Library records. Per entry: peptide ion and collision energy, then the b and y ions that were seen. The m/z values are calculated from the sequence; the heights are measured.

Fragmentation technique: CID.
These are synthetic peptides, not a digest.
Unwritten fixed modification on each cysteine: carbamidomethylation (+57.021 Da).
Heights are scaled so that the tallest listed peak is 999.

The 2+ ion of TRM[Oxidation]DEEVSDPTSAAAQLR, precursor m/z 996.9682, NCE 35
520.218	30	b4
649.261	10	b5
778.304	20	b6
868.394	10	y16 2+
914.505	999	y9
964.404	30	b8
1079.431	509	b9
1116.564	30	y11
1215.633	30	y12
1344.675	30	y13
1473.718	70	y14

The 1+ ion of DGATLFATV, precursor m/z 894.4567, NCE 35
345.140	15	b4
437.239	61	y4
458.225	106	b5
550.324	61	y5
605.293	469	b6
651.371	61	y6
676.330	818	b7
777.378	999	b8

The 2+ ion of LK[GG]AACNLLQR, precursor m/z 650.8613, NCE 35
303.178	80	y2
356.229	130	b2
416.262	110	y3
427.266	130	b3
498.303	60	b4
529.346	50	y4
594.319	280	y9 2+
643.389	80	y5
658.334	10	b5
772.377	20	b6
803.419	190	y6
874.456	340	y7
885.461	70	b7
945.493	999	y8
998.545	70	b8
1126.604	60	b9

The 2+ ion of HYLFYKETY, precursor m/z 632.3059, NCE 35
182.081	30	y1
283.129	100	y2
301.130	490	b2
412.171	20	y3
414.214	130	b3
425.703	230	y6 2+
426.724	20	b6 2+
482.245	80	y7 2+
491.245	80	b7 2+
540.266	90	y4
541.769	549	b8 2+
561.282	120	b4
703.330	120	y5
724.345	250	b5
850.398	999	y6
852.440	200	b6
963.482	649	y7
981.483	70	b7
1082.531	30	b8
1126.546	170	y8

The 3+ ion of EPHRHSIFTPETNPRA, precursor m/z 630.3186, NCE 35
227.103	10	b2
329.164	10	b5 2+
343.209	50	y3
364.162	190	b3
392.701	410	y7 2+
429.222	30	b7 2+
443.225	120	y8 2+
457.252	40	y4
502.757	90	b8 2+
516.759	20	y9 2+
553.281	120	b9 2+
558.299	140	y5
573.301	20	y10 2+
601.807	40	b10 2+
657.322	100	b5
666.328	20	b11 2+
685.347	30	y12 2+
687.342	70	y6
716.852	10	b12 2+
763.397	70	y13 2+
773.873	20	b13 2+
784.395	999	y7
831.927	40	y14 2+
857.438	20	b7
885.442	220	y8
1004.506	20	b8
1032.511	230	y9
1105.554	20	b9
1145.595	30	y10

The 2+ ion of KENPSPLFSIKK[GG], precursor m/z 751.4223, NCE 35
258.145	40	b2
261.156	150	y1
327.166	30	b6 2+
372.188	80	b3
389.251	190	y2
425.263	20	y6 2+
469.241	20	b4
473.790	30	y7 2+
500.759	100	b9 2+
502.335	60	y3
517.306	30	y8 2+
556.273	80	b5
557.301	30	b10 2+
565.832	70	y9 2+
589.367	180	y4
621.348	70	b11 2+
622.854	160	y10 2+
653.325	20	b6
687.375	999	y11 2+
736.435	170	y5
766.409	30	b7
849.519	30	y6
913.478	90	b8
946.572	290	y7
1000.510	50	b9
1033.604	50	y8
1113.594	220	b10
1130.657	290	y9
1241.689	310	b11
1244.700	390	y10
1373.742	250	y11

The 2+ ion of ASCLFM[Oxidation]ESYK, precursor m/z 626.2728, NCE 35
310.176	60	y2
319.107	100	b3
397.208	80	y3
432.191	110	b4
526.251	130	y4
547.238	999	y8 2+
579.260	100	b5
590.754	140	y9 2+
673.286	230	y5
726.295	60	b6
820.355	689	y6
855.338	60	b7
933.439	350	y7
942.370	50	b8
1093.469	90	y8
1105.433	70	b9

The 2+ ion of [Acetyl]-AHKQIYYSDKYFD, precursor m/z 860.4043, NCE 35
251.114	30	b2
281.113	10	y2
379.209	100	b3
444.177	20	y3
507.267	130	b4
572.271	120	y4
574.772	30	b9 2+
620.352	190	b5
638.820	180	b10 2+
671.304	10	y10 2+
687.298	40	y5
720.351	739	b11 2+
735.351	50	y11 2+
774.330	110	y6
783.415	180	b6
793.886	999	b12 2+
803.880	230	y12 2+
937.394	120	y7
946.478	180	b7
1033.510	60	b8
1100.457	170	y8
1148.537	160	b9
1213.541	70	y9
1276.632	80	b10
1341.600	60	y10
1439.695	10	b11
1469.695	40	y11

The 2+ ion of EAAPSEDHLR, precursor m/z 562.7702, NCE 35
175.119	20	y1
201.087	20	b2
272.124	50	b3
288.203	30	y2
378.685	20	y6 2+
419.172	20	b8 2+
425.262	70	y3
427.212	999	y7 2+
462.730	450	y8 2+
498.249	50	y9 2+
540.289	70	y4
669.331	50	y5
756.363	80	y6
837.337	10	b8
853.416	490	y7
924.453	40	y8
950.421	20	b9

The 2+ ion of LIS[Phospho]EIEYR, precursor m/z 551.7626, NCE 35
175.119	40	y1
227.175	260	b2
338.182	370	y2
355.179	10	y5 2+
394.174	90	b3
438.679	30	y6 2+
467.225	490	y3
495.221	130	y7 2+
523.216	160	b4
580.309	300	y4
636.300	100	b5
709.352	180	y5
765.343	100	b6
876.350	999	y6
928.406	20	b7
989.434	20	y7

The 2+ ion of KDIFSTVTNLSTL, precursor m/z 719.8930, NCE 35
233.150	163	y2
244.129	46	b2
320.182	116	y3
357.213	93	b3
396.219	23	b7 2+
433.266	139	y4
446.742	70	b8 2+
503.764	46	b9 2+
504.282	256	b4
547.309	163	y5
560.306	232	b10 2+
591.314	232	b5
603.822	604	b11 2+
648.356	883	y6
654.346	534	b12 2+
692.361	674	b6
747.425	139	y7
791.430	999	b7
848.472	139	y8
892.477	232	b8
935.504	232	y9
1006.520	256	b9
1082.573	139	y10
1119.604	720	b10
1195.657	46	y11
1206.636	511	b11
1307.684	23	b12
1310.684	23	y12